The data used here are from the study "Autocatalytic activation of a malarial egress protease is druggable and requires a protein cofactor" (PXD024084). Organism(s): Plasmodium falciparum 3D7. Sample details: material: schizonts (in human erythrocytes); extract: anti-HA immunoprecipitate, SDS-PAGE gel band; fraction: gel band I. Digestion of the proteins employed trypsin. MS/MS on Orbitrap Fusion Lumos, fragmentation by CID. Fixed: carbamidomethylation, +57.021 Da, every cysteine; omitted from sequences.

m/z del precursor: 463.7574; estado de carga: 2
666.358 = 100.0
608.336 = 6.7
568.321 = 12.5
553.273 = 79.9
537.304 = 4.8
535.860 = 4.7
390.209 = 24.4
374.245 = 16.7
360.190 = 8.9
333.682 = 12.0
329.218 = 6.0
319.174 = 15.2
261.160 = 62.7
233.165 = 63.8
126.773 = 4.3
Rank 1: FLIYAGSR - secure
Modified residues: none | Precursor mass error: -2.1 ppm | Intensity explained: 90% | Protein's organism: Plasmodium falciparum | Precursor neutral mass: 925.500 Da | Peptide ends: one end was not made by the enzyme | Order taken from the database: F1-L2, G6-R8
Matched peaks: 666.358: y6; 553.273: y5; 233.165: a2; 261.160: b2; 390.209: y4; 374.245: b3; 319.174: y3; 333.682: y6++; 537.304: b4